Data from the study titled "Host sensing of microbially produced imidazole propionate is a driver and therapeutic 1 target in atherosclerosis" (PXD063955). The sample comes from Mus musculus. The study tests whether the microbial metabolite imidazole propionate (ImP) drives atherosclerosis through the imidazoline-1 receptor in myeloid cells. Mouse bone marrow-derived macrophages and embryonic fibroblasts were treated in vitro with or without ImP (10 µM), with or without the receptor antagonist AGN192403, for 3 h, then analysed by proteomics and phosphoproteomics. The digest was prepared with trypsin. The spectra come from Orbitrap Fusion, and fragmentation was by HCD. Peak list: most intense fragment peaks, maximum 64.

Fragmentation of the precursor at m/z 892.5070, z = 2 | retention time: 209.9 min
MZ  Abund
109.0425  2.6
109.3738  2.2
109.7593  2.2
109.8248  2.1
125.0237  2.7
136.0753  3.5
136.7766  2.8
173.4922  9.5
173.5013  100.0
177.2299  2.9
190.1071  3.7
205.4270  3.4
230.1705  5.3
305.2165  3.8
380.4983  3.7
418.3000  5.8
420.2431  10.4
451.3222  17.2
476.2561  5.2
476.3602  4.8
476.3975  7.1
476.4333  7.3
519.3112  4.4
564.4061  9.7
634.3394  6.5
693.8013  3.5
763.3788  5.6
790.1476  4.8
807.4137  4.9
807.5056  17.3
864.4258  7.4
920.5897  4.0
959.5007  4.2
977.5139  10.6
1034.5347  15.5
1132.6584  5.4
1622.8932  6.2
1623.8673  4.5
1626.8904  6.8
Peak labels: 451.3222 is y1 +K(tmtpro) | 564.4061 is y2 +I | 807.5056 is y4 +GW | 920.5897 is y5 +I | 420.2431 is b1 +(tmtpro)-D | 519.3112 is b2 +V | 634.3394 is b3 +D | 763.3788 is b4 +E | 864.4258 is b5 +T | 977.5139 is b6 +I | 1034.5347 is b7 +G | 959.5007 is b6-H2O | 305.2165 is intact tag
Plausible peptides: {"(tmtpro)-DVDETIGWIK(tmtpro)": "99%"}
Mods: a TMTpro tag on the N-terminus and a TMTpro tag on K10
Chemical formula: C69[13C]14H132N14[15N]4O24
Monoisotopic mass: 1783.0013 Da
Bonds covered: 9 of 9
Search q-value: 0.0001
Organism: Mus musculus
Neutral mass: 1782.999 Da
Stretches of unproven order: none